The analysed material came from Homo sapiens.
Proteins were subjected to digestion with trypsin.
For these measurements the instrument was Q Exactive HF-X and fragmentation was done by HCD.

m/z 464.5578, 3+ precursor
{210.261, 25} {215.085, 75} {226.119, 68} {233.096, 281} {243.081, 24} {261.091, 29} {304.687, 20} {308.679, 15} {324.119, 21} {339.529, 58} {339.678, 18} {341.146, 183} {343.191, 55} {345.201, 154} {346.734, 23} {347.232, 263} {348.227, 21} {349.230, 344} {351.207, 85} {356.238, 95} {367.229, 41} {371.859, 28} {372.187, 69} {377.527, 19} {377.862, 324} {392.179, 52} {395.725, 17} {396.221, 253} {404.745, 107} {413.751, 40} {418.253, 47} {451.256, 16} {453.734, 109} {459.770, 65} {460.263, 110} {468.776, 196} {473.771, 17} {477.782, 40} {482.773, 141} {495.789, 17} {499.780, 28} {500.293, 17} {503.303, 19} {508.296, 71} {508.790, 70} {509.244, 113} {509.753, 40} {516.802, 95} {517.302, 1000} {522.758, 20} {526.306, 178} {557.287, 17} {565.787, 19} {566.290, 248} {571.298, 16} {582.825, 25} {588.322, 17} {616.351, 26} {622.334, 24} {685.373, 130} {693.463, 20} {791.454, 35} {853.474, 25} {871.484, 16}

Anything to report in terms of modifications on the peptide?
Yes, record a heavy SILAC label on R7, phosphorylation on S8 and a heavy SILAC label on R11.

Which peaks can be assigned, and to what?
mz,ion
349.230,y3 +PAR[Label:13C(6)]
339.678,y5++ +R[Label:13C(6)]S[Phospho]
396.221,y6++ +L
453.734,y7++ +D
566.290,y9++ +PQ
377.862,y9+++
261.091,b2 +EM
418.253,y4-H3PO4
693.463,y6-H3PO4
347.232,y6-H3PO4++
404.745,y7-H3PO4++
468.776,y8-H3PO4++
517.302,y9-H3PO4++
582.825,y10-H3PO4++
243.081,b2-H2O
233.096,a2
226.119,internal PQ
341.146,internal PQD
616.351,internal PQDLR[Label:13C(6)]

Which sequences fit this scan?
EMPQDLR[Label:13C(6)]S[Phospho]PAR[Label:13C(6)]
P(correct): 99%
Next best: none found